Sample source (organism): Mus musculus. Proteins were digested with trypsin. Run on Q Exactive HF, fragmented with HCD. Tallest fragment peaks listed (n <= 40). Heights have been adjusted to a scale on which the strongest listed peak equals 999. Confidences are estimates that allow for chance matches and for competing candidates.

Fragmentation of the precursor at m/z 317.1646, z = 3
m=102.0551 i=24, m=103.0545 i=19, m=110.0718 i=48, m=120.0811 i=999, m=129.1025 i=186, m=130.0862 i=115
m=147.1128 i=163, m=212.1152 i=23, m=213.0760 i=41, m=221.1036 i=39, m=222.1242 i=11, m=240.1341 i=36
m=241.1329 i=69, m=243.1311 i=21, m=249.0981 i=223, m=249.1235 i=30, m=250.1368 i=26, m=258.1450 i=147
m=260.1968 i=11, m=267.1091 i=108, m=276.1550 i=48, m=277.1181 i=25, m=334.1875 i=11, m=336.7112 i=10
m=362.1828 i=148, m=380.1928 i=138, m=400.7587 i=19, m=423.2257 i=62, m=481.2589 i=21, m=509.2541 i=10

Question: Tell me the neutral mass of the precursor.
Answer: By the relation M = (m/z − 1.00728) × 3, M is 948.472 Da.

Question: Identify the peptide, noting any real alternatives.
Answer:
* EHLFFEK (very strong)

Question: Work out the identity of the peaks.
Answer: 120.0811 is immonium F; 249.0981 is b(2)-H2O; 129.1025 is y(1)-H2O; 147.1128 is y(1); 362.1828 is b(3)-H2O; 258.1450 is y(2)-H2O; 380.1928 is b(3); 130.0862 is y(1)-NH3; 267.1091 is b(2); 423.2257 is y(3); 276.1550 is y(2); 110.0718 is immonium H; 249.1235 is int(FE-CO); 277.1181 is int(FE); 102.0551 is a(1); 212.1152 is y(3) 2+; 509.2541 is b(4)-H2O

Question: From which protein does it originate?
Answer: Ribosomal protein S6 kinase alpha-5 (Rps6ka5, Q8C050), residues 313 to 319.